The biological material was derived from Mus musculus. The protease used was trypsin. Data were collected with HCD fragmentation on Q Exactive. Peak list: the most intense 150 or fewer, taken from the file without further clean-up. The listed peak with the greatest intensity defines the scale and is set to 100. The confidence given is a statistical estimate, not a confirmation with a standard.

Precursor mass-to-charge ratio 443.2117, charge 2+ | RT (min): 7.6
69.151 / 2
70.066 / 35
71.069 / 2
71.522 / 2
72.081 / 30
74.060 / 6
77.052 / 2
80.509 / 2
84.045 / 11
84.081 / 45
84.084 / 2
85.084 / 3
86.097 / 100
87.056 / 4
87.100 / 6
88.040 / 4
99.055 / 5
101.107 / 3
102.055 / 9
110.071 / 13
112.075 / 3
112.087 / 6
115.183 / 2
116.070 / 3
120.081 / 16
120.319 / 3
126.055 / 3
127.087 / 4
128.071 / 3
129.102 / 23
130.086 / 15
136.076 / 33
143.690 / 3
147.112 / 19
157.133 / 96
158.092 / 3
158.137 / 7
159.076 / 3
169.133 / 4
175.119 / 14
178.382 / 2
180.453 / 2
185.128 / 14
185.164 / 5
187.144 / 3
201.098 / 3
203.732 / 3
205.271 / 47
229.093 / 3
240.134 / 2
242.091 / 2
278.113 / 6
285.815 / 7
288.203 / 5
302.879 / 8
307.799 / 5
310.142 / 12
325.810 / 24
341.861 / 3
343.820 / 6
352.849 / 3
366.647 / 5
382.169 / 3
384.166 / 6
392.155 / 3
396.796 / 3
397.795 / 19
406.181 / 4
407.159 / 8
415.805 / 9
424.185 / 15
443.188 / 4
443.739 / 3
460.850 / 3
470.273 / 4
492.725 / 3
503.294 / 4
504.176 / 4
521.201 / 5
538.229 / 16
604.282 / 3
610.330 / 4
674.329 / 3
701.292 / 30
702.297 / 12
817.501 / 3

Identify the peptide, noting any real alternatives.
AIYNNM[+31.9898]K
Confidence in the match: 0.90
Other contenders: none

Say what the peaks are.
imm K-17	84.081
imm K-17 M+1	85.084
imm L/I	86.097
imm N	87.056
imm L/I M+1	87.100
imm K	101.107
y1-18	129.102
y1-17	130.086
imm Y	136.076
y1	147.112
a2	157.133
a2 M+1	158.137
b2	185.128
int NN-28	201.098
int NN	229.093
int YN	278.113
y2	310.142
int YNN	392.155
y3-17	407.159
y3	424.185
y4-17	521.201
y4	538.229
y5	701.292
y5 M+1	702.297